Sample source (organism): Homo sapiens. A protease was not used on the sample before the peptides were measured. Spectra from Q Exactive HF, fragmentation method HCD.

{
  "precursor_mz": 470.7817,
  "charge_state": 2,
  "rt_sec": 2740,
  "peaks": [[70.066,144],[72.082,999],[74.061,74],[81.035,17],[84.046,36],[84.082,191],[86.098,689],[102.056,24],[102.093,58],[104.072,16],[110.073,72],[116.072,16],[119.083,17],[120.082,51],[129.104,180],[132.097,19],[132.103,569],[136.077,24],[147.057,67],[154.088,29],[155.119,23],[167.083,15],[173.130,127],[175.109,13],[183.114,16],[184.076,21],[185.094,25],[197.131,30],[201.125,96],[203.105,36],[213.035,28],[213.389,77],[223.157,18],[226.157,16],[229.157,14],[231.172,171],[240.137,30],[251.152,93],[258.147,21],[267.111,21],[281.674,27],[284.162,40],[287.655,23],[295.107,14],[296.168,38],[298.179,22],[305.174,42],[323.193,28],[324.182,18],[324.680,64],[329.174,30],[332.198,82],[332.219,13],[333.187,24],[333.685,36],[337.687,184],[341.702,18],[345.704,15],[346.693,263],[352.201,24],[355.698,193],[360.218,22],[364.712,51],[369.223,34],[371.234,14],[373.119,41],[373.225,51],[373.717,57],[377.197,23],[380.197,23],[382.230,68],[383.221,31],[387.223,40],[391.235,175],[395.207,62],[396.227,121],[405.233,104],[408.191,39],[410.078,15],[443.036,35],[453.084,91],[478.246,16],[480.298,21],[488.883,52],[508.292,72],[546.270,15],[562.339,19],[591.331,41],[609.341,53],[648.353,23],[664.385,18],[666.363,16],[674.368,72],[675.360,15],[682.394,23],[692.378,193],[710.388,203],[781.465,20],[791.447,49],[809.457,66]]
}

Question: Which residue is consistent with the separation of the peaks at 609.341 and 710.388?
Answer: Measured gap 101.047 versus residue mass 101.048: a match to threonine (T).

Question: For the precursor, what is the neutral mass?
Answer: Evaluating 2 × (m/z − 1.00728) gives 939.549 Da.

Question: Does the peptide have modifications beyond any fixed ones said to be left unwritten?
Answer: No, none.

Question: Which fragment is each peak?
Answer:
132.103: y1 +L
231.172: y2 +V
332.219: y3 +T
258.147: b2 +KE
395.207: b3 +H
508.292: b4 +L
609.341: b5 +T
305.174: b5(2+)
710.388: b6 +T
355.698: b6(2+)
809.457: b7 +V
405.233: b7(2+)
240.137: b2-H2O
377.197: b3-H2O
591.331: b5-H2O
296.168: b5-H2O(2+)
692.378: b6-H2O
346.693: b6-H2O(2+)
791.447: b7-H2O
396.227: b7-H2O(2+)
480.298: a4
682.394: a6
781.465: a7
173.130: internal TV-CO
175.109: internal TT-CO
183.114: internal TV-H2O
185.094: internal TT-H2O
201.125: internal TV
203.105: internal TT
223.157: internal HL-CO
251.152: internal HL
267.111: internal EH
352.201: internal HLT
380.197: internal EHL
72.082: V immonium
74.061: T immonium
84.046: E-H2O immonium
84.082: K-NH3 immonium
86.098: L/I immonium
102.056: E immonium
110.073: H immonium

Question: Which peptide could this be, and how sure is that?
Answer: KEHLTTVL
Confidence: 0.99

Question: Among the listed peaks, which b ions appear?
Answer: b2, b3, b4, b5, b6 and b7.

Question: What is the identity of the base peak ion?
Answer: Peak at m/z 72.082, assigned V immonium: the immonium ion of valine.

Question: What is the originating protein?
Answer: Origin recognition complex subunit 3 (ORC3, Q9UBD5), residues 282 to 289.